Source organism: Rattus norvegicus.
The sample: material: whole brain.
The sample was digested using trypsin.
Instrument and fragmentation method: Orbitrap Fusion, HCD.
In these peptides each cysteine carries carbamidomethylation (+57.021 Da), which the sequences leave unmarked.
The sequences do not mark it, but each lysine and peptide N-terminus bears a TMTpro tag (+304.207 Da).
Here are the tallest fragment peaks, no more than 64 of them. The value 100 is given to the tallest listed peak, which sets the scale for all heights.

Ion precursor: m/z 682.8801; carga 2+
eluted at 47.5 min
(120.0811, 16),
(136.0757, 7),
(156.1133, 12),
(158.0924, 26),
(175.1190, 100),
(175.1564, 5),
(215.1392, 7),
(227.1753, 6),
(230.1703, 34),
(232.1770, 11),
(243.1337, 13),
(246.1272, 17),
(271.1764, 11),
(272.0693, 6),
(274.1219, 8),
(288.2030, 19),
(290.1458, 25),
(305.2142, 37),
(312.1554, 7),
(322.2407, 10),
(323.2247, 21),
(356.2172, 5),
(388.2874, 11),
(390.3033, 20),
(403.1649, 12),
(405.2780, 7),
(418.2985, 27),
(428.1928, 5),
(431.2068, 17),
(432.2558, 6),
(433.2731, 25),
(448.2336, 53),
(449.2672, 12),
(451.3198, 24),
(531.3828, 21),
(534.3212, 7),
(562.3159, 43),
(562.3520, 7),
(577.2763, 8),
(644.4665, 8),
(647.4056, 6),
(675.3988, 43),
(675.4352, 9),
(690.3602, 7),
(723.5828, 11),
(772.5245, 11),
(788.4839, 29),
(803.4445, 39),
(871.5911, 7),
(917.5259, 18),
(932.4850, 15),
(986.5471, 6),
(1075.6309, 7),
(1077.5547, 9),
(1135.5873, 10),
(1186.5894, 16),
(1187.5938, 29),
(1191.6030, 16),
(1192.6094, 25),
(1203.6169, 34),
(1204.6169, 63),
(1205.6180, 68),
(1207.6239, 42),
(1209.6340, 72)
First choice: QELLECIR
P(correct): 0.99
Modifications: only the fixed ones
Error: +0.2 ppm
Backbone bonds with an ion: 7 of 7
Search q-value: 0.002
Source protein: Branched-chain-amino-acid aminotransferase, mitochondrial (Bcat2, O35854)
Order taken from the database: none
Annotation: {"y1+": 175.1190, "y3+": 448.2336, "b3+": 675.3988, "b2+": 562.3159, "y6+": 803.4445, "whole tag": 305.2142, "b4+": 788.4839, "y1-NH3+": 158.0924, "b1+": 433.2731, "y2+": 288.2030, "b5+": 917.5259, "y3-NH3+": 431.2068, "y7+": 932.4850, "internal LEC": 403.1649, "y2-NH3+": 271.1764, "b6+": 1077.5547, "y4+": 577.2763, "y5+": 690.3602, "a1+": 405.2780, "a2+": 534.3212, "a3+": 647.4056, "internal ELL": 356.2172}